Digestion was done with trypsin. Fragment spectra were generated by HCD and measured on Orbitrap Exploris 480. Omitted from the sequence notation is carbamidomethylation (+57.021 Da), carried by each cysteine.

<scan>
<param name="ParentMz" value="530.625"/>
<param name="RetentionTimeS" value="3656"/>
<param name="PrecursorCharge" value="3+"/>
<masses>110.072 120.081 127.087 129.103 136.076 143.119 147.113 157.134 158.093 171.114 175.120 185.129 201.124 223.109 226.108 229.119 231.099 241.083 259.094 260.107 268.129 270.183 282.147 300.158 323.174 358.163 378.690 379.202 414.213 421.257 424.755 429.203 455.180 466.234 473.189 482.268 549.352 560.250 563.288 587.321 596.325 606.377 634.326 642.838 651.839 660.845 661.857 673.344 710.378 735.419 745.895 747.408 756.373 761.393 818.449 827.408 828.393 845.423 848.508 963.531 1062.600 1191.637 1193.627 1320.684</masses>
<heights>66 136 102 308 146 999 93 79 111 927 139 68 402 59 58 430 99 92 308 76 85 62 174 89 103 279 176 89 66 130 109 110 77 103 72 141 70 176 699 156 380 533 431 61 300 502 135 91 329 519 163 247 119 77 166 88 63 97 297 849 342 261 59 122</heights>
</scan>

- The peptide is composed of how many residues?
  14 residues.

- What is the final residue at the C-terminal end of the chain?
  R, that is, arginine.

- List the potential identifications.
  VAVEEVDLEGKFVR
Estimated confidence: 99%

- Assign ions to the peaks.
  120.081 [imm. F], 143.119 [a2], 158.093 [y1-NH3], 171.114 [b2], 175.120 [y1], 201.124 [internal VE-CO], 229.119 [internal VE], 231.099 [internal EE-CO], 241.083 [internal EE-H2O], 259.094 [internal EE], 270.183 [b3], 282.147 [internal AVE-H2O], 300.158 [internal AVE], 358.163 [internal VEE], 421.257 [y3], 424.755 [y7^2], 429.203 [internal AVEE], 473.189 [internal EEVD], 482.268 [y8^2], 549.352 [y4], 587.321 [y10-H2O^2], 596.325 [y10^2], 606.377 [y5], 651.839 [y11-H2O^2], 660.845 [y11^2], 710.378 [y12^2], 735.419 [y6], 745.895 [y13^2], 848.508 [y7], 963.531 [y8], 1062.600 [y9], 1191.637 [y10], 1320.684 [y11]

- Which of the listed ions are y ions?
  y1, y3, y4, y5, y6, y7, y8, y9, y10, y11, y12 and y13.

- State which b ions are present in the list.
  b2 and b3.

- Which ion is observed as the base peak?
  The peak at m/z 143.119 is assigned to a2, which represents the first 2 residues (VA), charge 1+, minus CO.

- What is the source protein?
  Lamin A/C (A0A803T3H5, Anolis carolinensis), residues 356 to 369; it is shared, with other genes numbering 3.